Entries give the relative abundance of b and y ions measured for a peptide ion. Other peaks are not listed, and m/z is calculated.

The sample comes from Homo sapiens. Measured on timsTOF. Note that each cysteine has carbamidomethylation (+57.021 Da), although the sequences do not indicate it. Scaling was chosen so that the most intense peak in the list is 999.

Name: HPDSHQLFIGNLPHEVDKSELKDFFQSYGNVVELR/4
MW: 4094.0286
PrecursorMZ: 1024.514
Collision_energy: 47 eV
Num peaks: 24
235.119 342 b2
288.203 690 y2
393.727 815 y7^2
417.246 440 y3
516.314 723 y4
566.780 447 b10^2
574.237 375 b5
623.802 348 b11^2
680.344 973 b12^2
702.295 381 b6
728.870 999 b13^2
729.425 243 y6
786.447 315 y7
787.386 631 y13^2
851.433 335 y14^2
861.921 434 b15^2
949.510 526 y8
972.497 585 y16^2
1016.013 447 y17^2
1036.542 368 y9
1075.532 171 b9
1137.574 388 y19^2
1164.601 289 y10
1359.680 342 b12

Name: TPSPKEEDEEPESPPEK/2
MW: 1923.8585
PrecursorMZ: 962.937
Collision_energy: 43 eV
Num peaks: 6
470.261 484 y4
557.293 772 y5
783.388 999 y7
912.431 802 y8
1142.485 348 b10
1414.586 288 y12

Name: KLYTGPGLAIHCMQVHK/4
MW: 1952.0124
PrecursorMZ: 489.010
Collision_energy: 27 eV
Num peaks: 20
284.172 511 y2
383.240 668 y3
401.689 496 y6^2
405.250 428 b3
470.218 999 y7^2
506.297 871 b4
511.299 451 y4
562.279 826 y9^2
563.319 368 b5
642.339 526 y5
647.331 879 y11^2
695.858 466 y12^2
717.393 541 b7
724.368 729 y13^2
774.892 315 y14^2
785.897 789 b14^2
802.370 503 y6
939.429 691 y7
1052.513 338 y8
1293.656 360 y11

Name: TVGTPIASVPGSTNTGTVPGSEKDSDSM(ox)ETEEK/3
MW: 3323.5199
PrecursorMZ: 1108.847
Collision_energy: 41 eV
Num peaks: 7
359.193 448 b4
640.366 615 b7
727.398 487 b8
826.467 602 b9
1250.037 602 y24^2
1435.148 999 y28^2
1483.675 679 y29^2

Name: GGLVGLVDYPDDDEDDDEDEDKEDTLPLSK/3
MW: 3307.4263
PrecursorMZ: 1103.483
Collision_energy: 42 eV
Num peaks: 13
327.203 718 b4
444.282 524 y4
497.308 757 b6
596.377 407 b7
759.862 776 y13^2
817.376 737 y14^2
874.467 815 b9
1086.547 999 b11
1217.991 446 y21^2
1299.522 699 y22^2
1357.036 456 y23^2
1406.570 524 y24^2
1463.112 640 y25^2

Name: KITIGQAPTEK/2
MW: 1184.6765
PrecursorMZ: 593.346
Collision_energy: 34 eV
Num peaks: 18
242.186 174 b2
276.155 125 y2
343.234 139 b3
377.203 162 y3
456.318 85 b4
474.256 490 y4
513.340 38 b5
545.293 338 y5
641.398 83 b6
673.352 121 y6
712.435 331 b7
730.373 889 y7
809.488 58 b8
843.457 340 y8
910.536 121 b9
944.505 999 y9
1039.578 112 b10
1057.589 203 y10

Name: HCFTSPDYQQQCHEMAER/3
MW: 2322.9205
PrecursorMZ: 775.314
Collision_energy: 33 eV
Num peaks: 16
298.097 251 b2
466.689 999 y7^2
633.245 415 b5
635.282 222 y5
772.341 257 y6
845.325 315 b7
845.330 444 b13^2
846.349 689 y13^2
889.865 502 y14^2
932.371 263 y7
940.389 608 y15^2
1008.388 210 b8
1013.923 456 y16^2
1060.430 292 y8
1075.412 456 b17^2
1093.938 397 y17^2

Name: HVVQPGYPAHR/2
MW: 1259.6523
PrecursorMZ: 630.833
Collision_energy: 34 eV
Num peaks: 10
237.135 691 b2
336.203 419 b3
464.262 764 b4
480.268 874 y4
700.353 830 y6
797.405 595 y7
925.464 426 y8
1024.532 999 y9
1086.548 287 b10
1123.601 463 y10

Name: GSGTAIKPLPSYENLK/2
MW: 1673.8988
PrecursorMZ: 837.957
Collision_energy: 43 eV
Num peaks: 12
374.167 889 b5
374.240 274 y3
487.251 746 b6
666.346 999 y5
753.378 856 y6
825.483 615 b9
850.430 779 y7
1009.568 593 b11
1060.567 955 y9
1188.662 439 y10
1301.674 604 b13
1301.746 714 y11

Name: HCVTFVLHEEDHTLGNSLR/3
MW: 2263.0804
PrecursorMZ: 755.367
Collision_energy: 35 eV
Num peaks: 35
298.097 532 b2
397.165 613 b3
449.249 379 y8^2
489.278 207 y4
498.213 298 b4
506.762 301 y9^2
546.299 224 y5
562.271 549 b9^2
571.283 582 y10^2
626.793 325 b10^2
635.805 281 y11^2
645.281 200 b5
659.383 261 y6
684.306 450 b11^2
704.334 261 y12^2
744.350 190 b6
752.836 207 b12^2
760.431 193 y7
803.359 315 b13^2
810.410 332 y14^2
857.434 261 b7
859.901 169 b14^2
883.945 268 y15^2
888.412 288 b15^2
897.490 163 y8
934.469 999 y16^2
945.434 284 b16^2
984.003 220 y17^2
994.493 230 b8
1012.517 261 y9
1064.018 471 y18^2
1123.535 85 b9
1141.560 169 y10
1252.578 203 b10
1270.602 132 y11

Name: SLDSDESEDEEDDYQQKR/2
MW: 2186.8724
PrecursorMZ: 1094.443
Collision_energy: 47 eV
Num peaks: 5
559.331 999 y4
722.394 718 y5
837.421 468 y6
1236.439 343 b11
1351.466 140 b12

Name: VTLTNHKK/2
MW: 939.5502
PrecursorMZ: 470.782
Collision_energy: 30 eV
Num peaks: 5
412.267 621 y3
526.310 999 y4
627.357 891 y5
740.441 580 y6
841.489 742 y7